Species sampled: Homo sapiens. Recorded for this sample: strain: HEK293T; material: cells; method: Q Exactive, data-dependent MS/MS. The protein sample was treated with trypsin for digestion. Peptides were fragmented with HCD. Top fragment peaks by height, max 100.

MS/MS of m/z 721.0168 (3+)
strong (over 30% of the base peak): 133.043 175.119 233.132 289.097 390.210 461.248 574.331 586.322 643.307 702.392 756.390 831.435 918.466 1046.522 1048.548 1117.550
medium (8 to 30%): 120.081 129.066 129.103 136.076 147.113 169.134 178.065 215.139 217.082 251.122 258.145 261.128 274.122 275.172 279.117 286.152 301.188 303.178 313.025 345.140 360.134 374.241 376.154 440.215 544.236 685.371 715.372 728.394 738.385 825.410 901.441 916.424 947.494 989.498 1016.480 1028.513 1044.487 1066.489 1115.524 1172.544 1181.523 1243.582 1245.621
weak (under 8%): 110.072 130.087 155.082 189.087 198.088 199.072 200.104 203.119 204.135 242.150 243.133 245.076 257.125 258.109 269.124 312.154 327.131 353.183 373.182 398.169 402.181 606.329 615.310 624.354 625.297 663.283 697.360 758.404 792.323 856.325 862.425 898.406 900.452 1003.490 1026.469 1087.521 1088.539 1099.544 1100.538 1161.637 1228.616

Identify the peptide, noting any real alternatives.
EREEVLC(cam)QAGASEQLASQR, confident

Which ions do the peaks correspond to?
y1+ (175.119), y2+ (303.178), y3+ (390.210), y4+ (461.248), y5+ (574.331), y6+ (702.392), y7+ (831.435), y8+ (918.466), y9+ (989.498), y10+ (1046.522), y11+ (1117.550), y12+ (1245.621), b2+ (286.152), b4+ (544.236), b5+ (643.307), b6+ (756.390), b7+ (916.424), b8+ (1044.487), b9+ (1115.524), b10+ (1172.544), b11+ (1243.582), y3-NH3+ (373.182), y6-NH3+ (685.371), y8-H2O+ (900.452), y8-NH3+ (901.441), y10-H2O+ (1028.513), y11-H2O+ (1099.544), y11-NH3+ (1100.538), b2-NH3+ (269.124), b3-NH3+ (398.169), b5-H2O+ (625.297), b6-H2O+ (738.385), b7-H2O+ (898.406), b8-H2O+ (1026.469), a5+ (615.310), a6+ (728.394), a8+ (1016.480), a9+ (1087.521), AG internal (129.066), SE-CO internal (189.087), SE-H2O internal (199.072), QA internal (200.104), SE internal (217.082), QL internal (242.150), QAG internal (257.125), EQ internal (258.109), LC(cam) internal (274.122), C(cam)Q internal (289.097), SEQ-H2O internal (327.131), SEQ internal (345.140), C(cam)QA internal (360.134), LC(cam)Q internal (402.181), Imm-C(cam) (133.043)

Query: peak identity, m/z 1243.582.
What appears at m/z 1243.582 is b11+, namely the first 11 residues (EREEVLCQAGA), charge 1+.

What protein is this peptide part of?
Ninein (NIN, Q8N4C6), residues 950 to 968.

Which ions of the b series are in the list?
b2, b4, b5, b6, b7, b8, b9, b10 and b11.

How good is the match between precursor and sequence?
The calculated m/z equals 721.0149; accordingly, the error equals +2.6 ppm.